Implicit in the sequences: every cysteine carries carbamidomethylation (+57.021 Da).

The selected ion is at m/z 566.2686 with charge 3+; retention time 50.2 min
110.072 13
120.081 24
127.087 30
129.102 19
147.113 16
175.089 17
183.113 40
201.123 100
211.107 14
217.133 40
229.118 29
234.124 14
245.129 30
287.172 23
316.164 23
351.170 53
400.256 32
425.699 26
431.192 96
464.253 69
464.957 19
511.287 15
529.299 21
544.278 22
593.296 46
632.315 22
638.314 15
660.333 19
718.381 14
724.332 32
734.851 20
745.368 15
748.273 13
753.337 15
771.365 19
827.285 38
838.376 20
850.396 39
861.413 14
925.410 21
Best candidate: EVPFADLSNMEIGM(ox)K, 99%
Modified residues: oxidation on M14; Theoretical neutral mass: 1695.7848 Da; Precursor error: -0.5 ppm; From protein: Scaffold protein ILK (ILK, Q13418); Protein's organism: Homo sapiens; Residues whose order the peaks leave open: E1-V2, P3-A5, D6-L7, G13-M14
Matched peaks: immonium F 120.081; y(1)-H2O 129.102; y(1) 147.113; a(2) 201.123; b(2)-H2O 211.107; internal PF-CO 217.133; b(2) 229.118; internal PF 245.129; y(3)-CH4SO 287.172; internal PFA 316.164; y(3) 351.170; y(4)-CH4SO 400.256; internal PFAD 431.192; y(4) 464.253; y(5)-CH4SO 529.299; b(5) 544.278; y(5) 593.296; y(6)-CH4SO 660.333; y(6) 724.332; y(13)^2+ 734.851; y(7) 838.376; y(8)-CH4SO 861.413; y(8) 925.410

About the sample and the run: The biological source of the sample is Homo sapiens. The proteins had been digested by trypsin. Fragmentation by HCD.